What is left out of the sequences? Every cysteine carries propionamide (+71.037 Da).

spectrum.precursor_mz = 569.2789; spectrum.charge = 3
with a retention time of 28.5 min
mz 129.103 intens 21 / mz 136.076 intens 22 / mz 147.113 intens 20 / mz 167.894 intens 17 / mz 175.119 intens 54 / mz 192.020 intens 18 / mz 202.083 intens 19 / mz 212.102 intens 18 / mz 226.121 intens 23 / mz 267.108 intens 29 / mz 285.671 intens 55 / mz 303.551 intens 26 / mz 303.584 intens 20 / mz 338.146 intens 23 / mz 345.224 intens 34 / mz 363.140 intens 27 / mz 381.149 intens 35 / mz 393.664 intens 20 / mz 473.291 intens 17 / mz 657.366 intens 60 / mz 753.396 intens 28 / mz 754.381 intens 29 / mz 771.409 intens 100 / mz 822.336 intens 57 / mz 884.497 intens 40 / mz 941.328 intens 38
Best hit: EHNPNTELNSPQGLR
How sure: confident
Chemical formula: C70H112N24O26; Theoretical neutral mass: 1704.8180 Da; Precursor error: -1.8 ppm; Intensity explained: 71%; Order not fixed by the main ion series: E1-H2, P4-E7, P11-Q12, G13-L14
Ions assigned:
| m/z | ion |
|---|---|
| 175.12 | y1 |
| 202.08 | int. NS |
| 212.10 | int. NP |
| 267.11 | b2 |
| 285.67 | y5 2+ |
| 338.15 | b6-H2O 2+ |
| 345.22 | y3 |
| 363.14 | b3-H2O |
| 381.15 | b3 |
| 657.37 | y6 |
| 753.40 | y7-H2O |
| 754.38 | y7-NH3 |
| 771.41 | y7 |
| 822.34 | b7 |
| 884.50 | y8 |

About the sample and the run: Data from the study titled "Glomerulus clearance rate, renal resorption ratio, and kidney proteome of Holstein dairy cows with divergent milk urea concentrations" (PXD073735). The specimen is from Bos taurus. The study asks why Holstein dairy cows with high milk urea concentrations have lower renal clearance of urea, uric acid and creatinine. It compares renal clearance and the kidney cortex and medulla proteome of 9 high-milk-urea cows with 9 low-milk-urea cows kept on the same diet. Conditions of this sample: strain: German Holstein; material: kidney cortex and medulla; medium: total mixed ration, 15% crude protein. Proteins were subjected to digestion with trypsin. MS used: Q Exactive HF.